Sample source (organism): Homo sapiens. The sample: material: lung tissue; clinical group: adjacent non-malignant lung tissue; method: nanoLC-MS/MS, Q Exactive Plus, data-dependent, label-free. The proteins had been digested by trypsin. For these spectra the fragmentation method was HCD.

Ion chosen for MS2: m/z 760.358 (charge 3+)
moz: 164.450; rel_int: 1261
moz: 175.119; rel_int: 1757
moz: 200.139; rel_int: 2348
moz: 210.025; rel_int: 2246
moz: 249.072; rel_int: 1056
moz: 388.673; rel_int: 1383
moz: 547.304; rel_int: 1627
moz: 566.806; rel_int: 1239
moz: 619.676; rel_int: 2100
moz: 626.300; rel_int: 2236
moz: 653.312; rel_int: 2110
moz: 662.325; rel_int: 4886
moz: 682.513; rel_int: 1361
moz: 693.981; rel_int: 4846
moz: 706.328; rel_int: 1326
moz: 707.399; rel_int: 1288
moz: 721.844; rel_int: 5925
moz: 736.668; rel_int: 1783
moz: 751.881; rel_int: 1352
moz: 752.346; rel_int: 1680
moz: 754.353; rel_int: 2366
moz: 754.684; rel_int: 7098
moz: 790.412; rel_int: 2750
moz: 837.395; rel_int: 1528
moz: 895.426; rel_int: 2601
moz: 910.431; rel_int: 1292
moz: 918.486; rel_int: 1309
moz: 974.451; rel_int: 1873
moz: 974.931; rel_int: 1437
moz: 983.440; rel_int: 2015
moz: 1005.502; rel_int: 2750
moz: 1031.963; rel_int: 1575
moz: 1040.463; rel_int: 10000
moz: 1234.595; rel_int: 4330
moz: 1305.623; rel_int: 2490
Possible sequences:
1. AKNEQEHHAGGDSQKDIMQR - 0.99
Mods: none | Formula: C91H147N33O34S | Monoisotopic mass: 2278.0509 Da | Share of listed intensity explained: 73% | Bonds covered: 11 of 19 | From protein: N-acetylgalactosaminyltransferase 7 (GALNT7, Q86SF2) | Position in protein: 91-110 | Observed mass: 2278.052 Da
Matched peaks: {"y(1)+": 175.12, "y(4)+": 547.30, "y(5)+": 662.33, "y(6)+": 790.41, "y(7)+": 918.49, "y(8)+": 1005.50, "y(11)+": 1234.60, "y(12)+": 1305.62, "y(12)++": 653.31, "y(13)++": 721.84, "y(17)++": 983.44, "y(18)++": 1040.46, "y(18)+++": 693.98, "b(2)+": 200.14, "b(7)+": 837.40, "b(8)+": 974.45, "y(17)-NH3++": 974.93, "y(18)-NH3++": 1031.96, "parent-H2O+++": 754.35, "parent-NH3+++": 754.68}